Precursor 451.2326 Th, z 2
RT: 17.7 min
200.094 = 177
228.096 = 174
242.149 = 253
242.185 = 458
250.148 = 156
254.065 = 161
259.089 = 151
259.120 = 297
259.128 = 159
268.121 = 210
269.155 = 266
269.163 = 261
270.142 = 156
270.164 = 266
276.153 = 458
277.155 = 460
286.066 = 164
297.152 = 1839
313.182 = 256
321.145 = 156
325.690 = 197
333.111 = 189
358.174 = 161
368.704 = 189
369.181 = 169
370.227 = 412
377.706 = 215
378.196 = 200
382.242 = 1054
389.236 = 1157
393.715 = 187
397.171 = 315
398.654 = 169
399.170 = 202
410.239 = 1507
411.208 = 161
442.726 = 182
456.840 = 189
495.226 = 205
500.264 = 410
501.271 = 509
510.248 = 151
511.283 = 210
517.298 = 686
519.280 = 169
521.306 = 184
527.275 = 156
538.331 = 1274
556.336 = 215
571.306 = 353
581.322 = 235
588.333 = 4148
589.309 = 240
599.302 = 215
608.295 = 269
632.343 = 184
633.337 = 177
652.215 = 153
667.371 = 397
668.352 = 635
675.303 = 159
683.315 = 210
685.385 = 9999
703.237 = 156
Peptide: DTPAQLKE
Estimated probability: 99%
Lower-ranked matches: none in contention
Formula: C38H64N10O15
Monoisotopic mass: 900.4553 Da
Precursor mass error: -5.1 ppm
Intensity explained: 72%
Cleavages seen: 7 of 7
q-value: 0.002
Source protein: SCO1/SenC family protein (CCNA_03618, A0A0H3CC20)
Neutral mass: 900.451 Da
Order taken from the database: none
What each peak is:
242.149 → int QL
242.185 → int LK
250.148 → y4-H2O^2
259.128 → y2-NH3
270.142 → int TPA
276.153 → y2
297.152 → int PAQ
368.704 → b7-H2O^2
377.706 → b7^2
389.236 → y3
393.715 → y7^2
410.239 → int PAQL
442.726 → p-NH3^2
495.226 → b5-H2O
500.264 → y4-NH3
517.298 → y4
538.331 → int PAQLK
571.306 → y5-NH3
588.333 → y5
608.295 → b6-H2O
667.371 → y6-H2O
668.352 → y6-NH3
685.385 → y6

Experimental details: The sample originates from Caulobacter vibrioides NA1000. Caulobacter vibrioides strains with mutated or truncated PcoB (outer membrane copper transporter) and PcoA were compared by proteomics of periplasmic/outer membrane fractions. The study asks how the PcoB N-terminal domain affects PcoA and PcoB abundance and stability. Recorded for this sample: strain: NA1000; medium: PYE. The protease here was trypsin. Instrument of acquisition: timsTOF Pro.